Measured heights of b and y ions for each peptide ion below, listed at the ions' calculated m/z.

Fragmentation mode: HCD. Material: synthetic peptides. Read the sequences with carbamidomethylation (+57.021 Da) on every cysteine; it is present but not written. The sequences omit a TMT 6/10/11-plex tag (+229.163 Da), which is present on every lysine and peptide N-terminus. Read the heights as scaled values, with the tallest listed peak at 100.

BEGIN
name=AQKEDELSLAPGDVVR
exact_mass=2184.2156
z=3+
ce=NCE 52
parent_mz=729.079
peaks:
175.119 / 100 (y1),
274.187 / 13 (y2),
301.207 / 39 (b1),
373.256 / 60 (y3),
393.766 / 4 (b3^2),
429.266 / 23 (b2),
458.287 / 6 (b4^2),
488.283 / 4 (y4),
515.800 / 57 (b5^2),
545.304 / 5 (y5),
580.322 / 26 (b6^2),
636.864 / 6 (b7^2),
642.357 / 13 (y6),
680.380 / 3 (b8^2),
713.394 / 6 (y7),
826.478 / 2 (y8),
913.510 / 3 (y9),
915.566 / 1 (b4),
1026.594 / 1 (y10),
1030.593 / 3 (b5),
1155.637 / 2 (y11),
1159.636 / 2 (b6)
END

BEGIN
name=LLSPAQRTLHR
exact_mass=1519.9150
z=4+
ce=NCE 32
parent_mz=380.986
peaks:
175.119 / 41 (y1),
312.178 / 6 (y2),
326.858 / 21 (y8^3),
341.709 / 2 (y5^2),
343.254 / 86 (b1),
405.738 / 18 (y6^2),
425.262 / 4 (y3),
441.257 / 66 (y7^2),
456.338 / 78 (b2),
489.783 / 100 (y8^2),
533.299 / 12 (y9^2),
543.370 / 26 (b3)
END

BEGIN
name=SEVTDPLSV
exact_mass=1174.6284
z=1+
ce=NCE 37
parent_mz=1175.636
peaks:
205.118 / 2 (y2),
317.202 / 19 (b1),
415.255 / 3 (y4),
446.245 / 82 (b2),
545.313 / 35 (b3),
646.361 / 18 (b4),
761.388 / 100 (b5),
858.441 / 6 (b6),
971.525 / 4 (b7)
END

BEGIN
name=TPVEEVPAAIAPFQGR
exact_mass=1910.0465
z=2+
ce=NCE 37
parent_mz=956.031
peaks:
175.119 / 14 (y1),
232.140 / 6 (y2),
331.218 / 100 (b1),
360.199 / 4 (y3),
428.271 / 1 (b2),
507.267 / 2 (y4),
527.339 / 10 (b3),
604.320 / 20 (y5),
656.382 / 18 (b4),
675.357 / 12 (y6),
785.424 / 37 (b5),
788.441 / 5 (y7),
859.478 / 5 (y8),
884.493 / 21 (b6),
930.516 / 3 (y9),
1027.568 / 51 (y10),
1052.583 / 3 (b8),
1123.620 / 5 (b9),
1126.637 / 13 (y11),
1236.704 / 2 (b10),
1255.679 / 8 (y12),
1307.741 / 2 (b11),
1384.722 / 7 (y13),
1483.790 / 2 (y14),
1580.843 / 27 (y15)
END

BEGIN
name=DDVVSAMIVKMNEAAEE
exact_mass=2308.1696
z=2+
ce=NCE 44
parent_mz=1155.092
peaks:
345.197 / 24 (b1),
460.224 / 100 (b2),
559.292 / 29 (b3),
658.361 / 18 (b4),
745.393 / 16 (b5),
758.944 / 3 (b10^2),
816.430 / 19 (b6),
881.486 / 2 (b12^2),
946.007 / 1 (b13^2),
947.471 / 16 (b7),
1060.555 / 6 (b8),
1150.561 / 1 (y8),
1159.623 / 3 (b9)
END

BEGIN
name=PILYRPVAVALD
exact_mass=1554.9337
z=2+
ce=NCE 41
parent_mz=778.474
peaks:
247.129 / 19 (y2),
327.223 / 7 (b1),
417.234 / 4 (y4),
440.307 / 58 (b2),
534.842 / 13 (b7^2),
553.391 / 100 (b3),
570.361 / 43 (b8^2),
619.895 / 55 (b9^2),
655.413 / 52 (b10^2),
684.393 / 10 (y7),
711.955 / 12 (b11^2),
716.454 / 49 (b4),
840.494 / 7 (y8),
872.556 / 7 (b5),
1003.557 / 25 (y9),
1068.677 / 6 (b7),
1116.641 / 27 (y10),
1139.714 / 18 (b8),
1229.725 / 19 (y11),
1238.782 / 34 (b9),
1309.819 / 19 (b10)
END

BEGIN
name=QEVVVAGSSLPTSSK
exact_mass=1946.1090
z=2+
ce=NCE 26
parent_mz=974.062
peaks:
358.229 / 26 (b1),
376.276 / 17 (y1),
463.308 / 13 (y2),
487.271 / 37 (b2),
550.340 / 12 (y3),
586.340 / 59 (b3),
685.408 / 69 (b4),
748.440 / 100 (y5),
784.477 / 68 (b5),
855.514 / 58 (b6),
861.524 / 16 (y6),
912.535 / 15 (b7),
948.556 / 18 (y7),
999.567 / 13 (b8),
1035.588 / 14 (y8),
1086.599 / 8 (b9),
1092.610 / 40 (y9),
1163.647 / 36 (y10),
1199.683 / 17 (b10),
1262.715 / 21 (y11),
1361.784 / 12 (y12),
1460.852 / 4 (y13),
1589.895 / 2 (y14)
END

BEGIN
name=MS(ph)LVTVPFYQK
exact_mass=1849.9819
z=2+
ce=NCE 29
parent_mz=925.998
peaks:
361.211 / 21 (b1),
376.276 / 25 (y1),
504.334 / 13 (y2),
528.209 / 12 (b2),
641.293 / 4 (b3),
667.398 / 9 (y3),
740.362 / 25 (b4),
911.519 / 100 (y5),
940.478 / 7 (b6),
1010.587 / 14 (y6),
1111.635 / 22 (y7),
1210.703 / 13 (y8),
1323.787 / 11 (y9)
END

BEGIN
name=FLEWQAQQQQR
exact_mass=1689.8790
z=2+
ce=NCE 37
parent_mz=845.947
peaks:
175.119 / 38 (y1),
303.178 / 9 (y2),
377.239 / 83 (b1),
431.236 / 9 (y3),
490.323 / 43 (b2),
559.295 / 11 (y4),
619.365 / 100 (b3),
687.353 / 11 (y5),
758.390 / 25 (y6),
805.445 / 33 (b4),
886.449 / 22 (y7),
933.503 / 43 (b5),
1004.540 / 23 (b6),
1072.528 / 54 (y8),
1132.599 / 13 (b7),
1201.571 / 31 (y9),
1260.657 / 5 (b8),
1314.655 / 32 (y10),
1388.716 / 2 (b9)
END

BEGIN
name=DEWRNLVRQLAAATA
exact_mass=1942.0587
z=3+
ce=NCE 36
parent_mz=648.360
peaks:
191.103 / 68 (y2),
345.197 / 38 (b1),
408.714 / 17 (b4^2),
465.735 / 13 (b5^2),
474.240 / 71 (b2),
571.811 / 12 (b7^2),
649.862 / 14 (b8^2),
660.319 / 5 (b3),
713.891 / 5 (b9^2),
735.420 / 100 (y13^2),
799.942 / 31 (y14^2),
801.458 / 6 (y8),
805.952 / 14 (b11^2),
841.470 / 23 (b12^2),
876.989 / 27 (b13^2),
900.526 / 6 (y9),
1013.610 / 8 (y10),
1127.653 / 9 (y11)
END

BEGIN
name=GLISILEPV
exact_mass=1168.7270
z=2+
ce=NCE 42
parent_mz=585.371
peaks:
118.086 / 4 (y1),
215.139 / 100 (y2),
287.192 / 9 (b1),
400.276 / 28 (b2),
513.360 / 25 (b3),
600.392 / 66 (b4),
713.476 / 34 (b5),
826.560 / 13 (b6),
955.603 / 4 (b7)
END